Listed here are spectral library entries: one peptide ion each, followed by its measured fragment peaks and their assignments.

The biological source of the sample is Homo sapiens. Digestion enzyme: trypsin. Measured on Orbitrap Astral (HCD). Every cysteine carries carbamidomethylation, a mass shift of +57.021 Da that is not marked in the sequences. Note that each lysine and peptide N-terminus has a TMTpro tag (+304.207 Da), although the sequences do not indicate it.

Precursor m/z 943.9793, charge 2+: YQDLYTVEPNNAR
114.073	10	?
141.087	8	?
142.049	10	?
157.112	12	?
158.091	5	y1-NH3
168.092	6	?
175.118	5	y1
186.076	5	?
196.070	5	?
201.097	7	?
209.092	6	?
212.102	5	?
227.101	6	?
229.091	5	?
230.172	15	?
233.179	15	?
244.092	8	?
246.157	11	y2
256.113	6	?
276.215	8	?
279.145	7	?
294.140	10	?
305.213	11	whole tag
335.149	6	?
343.179	5	y3-NH3
354.137	6	?
388.285	6	?
391.267	7	?
396.184	7	?
397.179	23	int. PNNA
405.148	7	?
406.133	10	?
409.911	7	?
427.231	5	?
440.280	7	a1
457.218	11	y4-NH3
466.189	7	?
468.275	28	b1
486.212	8	?
488.193	10	?
494.196	9	?
507.744	10	?
508.218	15	?
511.258	7	?
515.229	5	?
520.212	10	?
538.239	16	?
548.375	5	?
554.267	8	y5-NH3
555.262	5	?
563.807	14	?
571.293	100	y5
588.679	36	?
611.787	10	?
615.346	18	?
711.362	31	b3
725.395	5	?
728.424	6	?
738.364	16	?
740.374	9	?
749.367	5	?
790.331	5	?
799.407	7	y7
807.420	6	b4-NH3
824.443	21	b4
856.422	8	?
900.862	7	?
929.435	5	?
960.661	5	?
1030.497	9	?
1033.572	5	?
1046.522	8	?
1049.496	6	?
1063.522	23	y9
1071.550	6	b6-NH3
1112.489	7	?
1143.545	8	?
1145.632	7	?
1162.641	6	?
1169.628	6	b7-H2O
1176.598	26	y10
1177.611	30	y10 M+1
1199.423	10	?
1203.480	6	?
1314.675	8	?
1347.660	9	?
1370.636	6	?
1437.776	7	?
1497.724	8	?
1579.825	6	?
1713.814	5	?
1724.306	7	?
1725.839	16	?
1726.887	9	?
1728.842	15	?
1729.839	22	?
1730.884	6	?
1733.821	5	?
1743.851	9	?
1758.813	9	?
Confidence in the match: 99%

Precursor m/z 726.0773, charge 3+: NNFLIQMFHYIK
110.071	98	imm. H
120.080	60	imm. F
136.075	4	imm. Y
185.094	5	?
230.169	12	?
232.176	4	?
233.180	19	?
242.149	14	int. IQ
257.138	16	int. FH-CO
273.134	6	int. HY-CO
285.133	12	int. FH
286.156	6	?
301.130	17	int. HY
305.217	7	whole tag
340.687	23	?
373.189	4	int. IQM
388.286	4	?
395.225	4	?
396.201	10	?
397.229	29	?
407.177	4	int. QMF
414.213	4	int. HYI
416.177	6	int. MFH
419.256	9	b1
423.760	4	?
431.192	4	?
432.765	8	y4^2+
448.199	15	int. FHY
451.320	80	y1
452.225	4	?
453.772	26	?
496.240	5	?
505.303	3	a2
506.302	4	y5^2+
517.801	8	?
520.232	5	?
526.280	4	?
533.300	59	b2
548.229	4	?
551.241	4	?
564.403	52	y2
575.343	3	?
583.319	6	?
587.791	4	?
634.318	4	?
652.377	14	a3
664.347	4	?
667.398	6	?
667.876	5	?
680.367	91	b3
688.059	5	?
690.275	5	?
708.416	4	?
711.385	6	?
722.086	5	?
756.807	4	?
765.455	11	a4
783.589	16	?
793.453	100	b4
806.917	7	b10^2+
812.400	5	?
817.987	5	?
838.475	11	?
864.521	25	y4
878.536	9	a5
889.567	4	?
897.779	4	?
906.540	35	b5
906.968	3	?
924.562	5	?
966.224	13	?
981.352	6	?
982.860	6	?
1000.525	4	?
1011.598	13	y5
1012.295	16	?
1017.566	4	b6-NH3
1018.148	9	?
1034.591	44	b6
1058.809	12	?
1115.624	8	?
1143.647	4	?
1155.832	8	?
1165.636	15	b7
1178.778	14	?
1185.516	5	?
1191.927	18	?
1200.111	10	?
1248.242	5	?
1265.991	5	?
1273.215	11	?
1285.712	11	?
1293.653	6	?
1295.667	4	b8-NH3
1312.714	7	b8
1313.716	10	b8 M+1
1352.479	5	?
1366.528	5	?
1384.779	12	?
1458.703	5	?
Confidence in the match: 99%

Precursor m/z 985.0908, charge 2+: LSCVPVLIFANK
139.086	9	?
169.133	13	?
183.137	12	?
211.144	10	?
214.118	9	?
230.169	13	?
231.101	12	?
232.176	9	?
233.180	21	?
257.131	10	?
263.250	9	?
278.187	13	?
305.215	16	whole tag
310.210	15	int. PVL
332.156	15	?
337.214	16	?
352.221	10	?
377.681	15	?
383.231	11	?
388.290	17	?
390.302	30	a1
393.250	9	?
402.163	10	?
406.215	19	?
418.184	9	?
418.296	45	b1
423.296	26	int. PVLI
445.079	9	?
451.324	41	y1
466.782	16	?
468.284	11	?
469.189	11	?
487.316	9	b2-H2O
514.265	10	?
518.309	18	?
523.284	10	?
541.153	12	?
564.356	9	?
565.302	11	?
565.359	15	y2
574.099	10	?
574.354	25	?
578.259	11	?
586.284	10	?
599.419	11	?
601.760	17	?
607.270	9	?
610.330	9	?
613.401	9	?
619.360	22	?
622.322	13	?
624.337	12	?
636.401	55	y3
637.377	17	?
645.425	17	?
664.386	20	?
665.360	100	b3
672.386	23	?
689.333	10	?
706.312	10	?
707.269	22	?
714.076	12	?
718.375	11	?
720.397	14	?
736.432	12	a4
739.435	17	?
748.472	11	?
750.188	20	?
763.426	15	?
764.424	59	b4
777.437	14	?
783.467	40	y4
816.417	16	?
823.490	11	?
860.292	13	?
896.562	30	y5
897.828	9	?
945.771	28	?
960.444	10	?
960.547	14	b6
961.925	12	?
963.595	19	?
966.441	9	?
968.783	30	?
976.078	19	parent-H2O^2+
978.559	26	?
980.546	25	?
1009.631	17	y6
1037.545	16	?
1066.516	23	?
1083.581	11	?
1112.659	10	?
1142.103	10	?
1167.590	29	?
1346.197	10	?
1398.083	29	?
1417.843	9	?
1431.720	10	?
1644.735	9	?
1681.913	13	?
Confidence in the match: 99%

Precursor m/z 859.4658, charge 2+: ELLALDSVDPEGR
110.071	3	?
112.086	1	imm. R-NH3
158.092	3	y1-NH3
172.108	2	?
175.118	6	y1
179.172	1	?
186.088	2	?
195.079	2	?
227.101	1	int. PE
230.171	5	?
232.139	19	y2
232.178	2	?
238.118	1	?
256.131	1	?
283.140	1	?
284.122	3	int. PEG
305.216	6	?
342.184	1	?
366.217	1	?
392.243	1	?
398.201	2	?
406.261	2	a1
417.164	1	int. DSVD
418.304	1	?
422.221	2	?
422.729	1	?
433.278	1	?
434.258	17	b1
440.226	6	y4-H2O
440.280	1	?
441.207	4	y4-NH3
451.320	2	?
458.234	100	y4
459.245	1	?
471.733	2	?
474.278	1	?
482.274	2	?
511.688	1	?
519.344	2	a2
522.210	2	?
547.340	10	b2
556.233	2	y5-NH3
570.337	1	?
572.331	1	?
581.331	1	?
632.425	1	a3
635.350	1	?
652.359	2	?
654.666	2	?
659.408	1	?
660.421	7	b3
669.849	1	?
698.907	1	?
701.743	3	?
708.386	2	?
731.462	7	b4
744.413	2	?
754.409	2	?
759.362	11	y7
761.441	2	?
795.511	1	?
798.414	1	?
818.421	1	?
828.991	2	?
843.209	3	?
844.544	3	b5
846.494	1	?
853.425	1	?
874.393	4	y8
898.470	2	?
911.467	1	?
959.566	7	b6
977.477	2	?
1025.537	1	?
1046.592	1	b7
1058.503	3	y10
1075.033	1	?
1104.586	2	?
1105.568	1	?
1110.555	2	?
1242.681	1	b9-H2O
1260.705	4	b9
1266.571	1	?
1284.690	1	y12
1324.739	3	?
1486.785	2	b11
1526.762	1	?
1555.800	3	?
1556.790	7	?
1559.804	2	?
1560.828	3	?
1562.811	3	?
1563.811	5	?
1668.959	1	?
1760.959	1	?
1920.910	1	?
Confidence in the match: 99%